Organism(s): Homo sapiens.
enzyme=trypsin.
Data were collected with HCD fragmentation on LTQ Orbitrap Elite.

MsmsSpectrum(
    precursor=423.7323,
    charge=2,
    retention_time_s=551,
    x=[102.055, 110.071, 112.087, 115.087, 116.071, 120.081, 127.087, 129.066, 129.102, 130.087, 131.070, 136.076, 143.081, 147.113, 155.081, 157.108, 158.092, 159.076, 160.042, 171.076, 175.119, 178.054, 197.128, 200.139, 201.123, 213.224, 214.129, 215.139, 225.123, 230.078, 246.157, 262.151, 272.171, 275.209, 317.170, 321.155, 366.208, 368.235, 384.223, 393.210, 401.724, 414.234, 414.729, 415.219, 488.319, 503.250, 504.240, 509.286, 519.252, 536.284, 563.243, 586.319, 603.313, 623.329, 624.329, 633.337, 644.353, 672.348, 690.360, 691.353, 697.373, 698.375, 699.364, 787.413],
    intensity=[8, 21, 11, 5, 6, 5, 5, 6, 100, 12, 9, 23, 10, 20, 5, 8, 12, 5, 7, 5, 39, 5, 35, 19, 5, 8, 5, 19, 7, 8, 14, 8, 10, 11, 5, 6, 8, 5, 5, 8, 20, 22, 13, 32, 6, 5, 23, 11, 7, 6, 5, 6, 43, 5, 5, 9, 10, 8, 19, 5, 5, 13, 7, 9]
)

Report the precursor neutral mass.
By the relation M = (m/z − 1.00728) × 2, M is 845.450 Da.

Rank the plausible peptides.
1) RGPPTYR	fairly high

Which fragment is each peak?
immonium R-NH3 (112.087); immonium Y (136.076); y(1)-H2O (157.108); y(1)-NH3 (158.092); y(1) (175.119); b(2) (214.129); y(5)++ (317.170); y(2)-NH3 (321.155); precursor-H2O++ (414.729); precursor-NH3++ (415.219); b(5) (509.286); y(4)-NH3 (519.252); y(4) (536.284); y(5) (633.337); a(6) (644.353); b(6) (672.348); y(6) (690.360)

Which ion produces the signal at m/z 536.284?
m/z 536.284 = y(4); the last 4 residues (PTYR), charge 1+.

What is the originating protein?
Laminin subunit alpha-1 (LAMA1, P25391), residues 169 to 175.

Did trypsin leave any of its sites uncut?
Missed after R1; count 1.